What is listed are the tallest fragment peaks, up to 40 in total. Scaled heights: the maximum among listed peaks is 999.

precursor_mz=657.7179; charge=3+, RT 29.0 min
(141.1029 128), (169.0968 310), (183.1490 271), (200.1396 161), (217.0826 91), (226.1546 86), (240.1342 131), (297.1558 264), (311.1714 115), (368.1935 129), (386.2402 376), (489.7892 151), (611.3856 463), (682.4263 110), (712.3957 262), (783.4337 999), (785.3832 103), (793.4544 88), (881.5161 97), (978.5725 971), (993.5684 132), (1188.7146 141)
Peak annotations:
y4+: 386.2402
y6+ +PK: 611.3856
y7+ +A: 682.4263
y9+ +AQ: 881.5161
y10+ +P: 978.5725
y10++: 489.7892
y12+ +PI: 1188.7146
b8+: 712.3957
b9+ +A: 783.4337
b11+ +PI: 993.5684
b17++: 793.4544
y2-H2O+: 200.1396
int(PA-CO): 141.1029
int(PA): 169.0968
int(KP): 226.1546
int(PAA): 240.1342
int(PAQ): 297.1558
int(PAAA): 311.1714
int(PAQA): 368.1935
First choice: TTAKPAAAAPIPAQAPKPAAK - fairly confident, 90%
Chemical formula: C89H151N25O25 | Calculated mass: 1970.1313 Da | Mass error: +0.3 ppm | Intensity explained: 92% | Backbone bonds with an ion: 7 of 20 | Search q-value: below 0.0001 | Observed mass: 1970.132 Da | Order not shown by the fragments: T1-A8, P10-I11, A13-Q14, P16-K17, P18-K21

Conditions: This one is from Microbacterium sp. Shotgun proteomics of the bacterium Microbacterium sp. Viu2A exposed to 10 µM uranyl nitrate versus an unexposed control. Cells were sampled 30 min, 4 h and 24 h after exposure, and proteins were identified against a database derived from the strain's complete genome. Recorded for this sample: strain: Viu2A. Protease for the digest: trypsin. MS instrument: Q Exactive HF.